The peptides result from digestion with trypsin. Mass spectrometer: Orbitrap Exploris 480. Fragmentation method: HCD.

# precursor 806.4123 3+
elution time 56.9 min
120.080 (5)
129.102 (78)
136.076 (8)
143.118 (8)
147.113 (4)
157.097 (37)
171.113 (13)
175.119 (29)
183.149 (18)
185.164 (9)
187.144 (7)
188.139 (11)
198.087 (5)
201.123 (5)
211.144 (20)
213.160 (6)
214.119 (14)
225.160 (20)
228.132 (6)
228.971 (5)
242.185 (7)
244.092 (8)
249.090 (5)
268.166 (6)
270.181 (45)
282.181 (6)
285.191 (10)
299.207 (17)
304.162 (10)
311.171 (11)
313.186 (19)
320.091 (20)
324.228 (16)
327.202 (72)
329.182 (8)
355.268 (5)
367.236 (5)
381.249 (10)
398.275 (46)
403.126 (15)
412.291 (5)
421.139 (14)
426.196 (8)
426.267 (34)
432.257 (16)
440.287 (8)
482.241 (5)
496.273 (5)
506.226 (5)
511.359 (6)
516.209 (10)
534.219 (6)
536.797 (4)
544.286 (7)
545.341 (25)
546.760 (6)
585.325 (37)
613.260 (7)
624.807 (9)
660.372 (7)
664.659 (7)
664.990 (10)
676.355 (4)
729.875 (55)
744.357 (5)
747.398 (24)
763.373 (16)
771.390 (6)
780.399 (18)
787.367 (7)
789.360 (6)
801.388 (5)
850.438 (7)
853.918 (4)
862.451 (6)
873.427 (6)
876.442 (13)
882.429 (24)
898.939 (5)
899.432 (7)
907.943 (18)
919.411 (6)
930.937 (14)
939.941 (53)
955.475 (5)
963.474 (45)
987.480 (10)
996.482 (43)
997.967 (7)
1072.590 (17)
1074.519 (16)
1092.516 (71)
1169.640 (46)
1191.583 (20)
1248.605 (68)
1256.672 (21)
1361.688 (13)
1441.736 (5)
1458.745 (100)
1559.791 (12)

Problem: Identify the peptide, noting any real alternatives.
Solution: GVLGVIDGM[Oxidation]TPLGVESESDIKER, 0.99

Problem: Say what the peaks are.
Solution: 1458.745 is y13, 129.102 is a2, 327.202 is b4, 1092.516 is y9, 1248.605 is y11, 729.875 is y13++, 939.941 is y17++, 398.275 is a5, 270.181 is b3, 963.474 is y8, 996.482 is y18++, 157.097 is b2, 426.267 is b5, 175.119 is y1, 545.341 is y4, 882.429 is y16++, 747.398 is y6, 1191.583 is y10, 211.144 is internal-PL, 320.091 is internal-DGM[Oxidation], 907.943 is y17-CH4SO++, 183.149 is internal-PL-CO, 780.399 is y14++, 299.207 is a4, 1074.519 is y20++, 432.257 is y3, 930.937 is y17-H2O++, 421.139 is internal-DGM[Oxidation]T, 1361.688 is y12, 876.442 is y7, 171.113 is internal-LG, 1559.791 is y14, 304.162 is y2, 987.480 is y18-H2O++, 185.164 is internal-VL-CO, 624.807 is y11++, 143.118 is internal-LG-CO, 660.372 is y5, 242.185 is a3, 771.390 is y14-H2O++, 268.166 is internal-PLG, 546.760 is y9++, 873.427 is y16-H2O++, 213.160 is internal-VL, 496.273 is internal-PLGVE, 367.236 is internal-PLGV, 249.090 is internal-M[Oxidation]T, 482.241 is y8++, 853.918 is y15++

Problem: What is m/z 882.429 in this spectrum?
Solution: m/z 882.429 is identified as y16++, representing the last 16 residues (GMTPLGVESESDIKER), charge 2+.

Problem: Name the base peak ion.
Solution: The peak at m/z 1458.745 is the ion y13, which here means the last 13 residues (PLGVESESDIKER), charge 1+.

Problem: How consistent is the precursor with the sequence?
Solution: The computed m/z is 806.4125; the error is therefore -0.2 ppm.

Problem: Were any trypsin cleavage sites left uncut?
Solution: The number of missed sites is 1: after K21.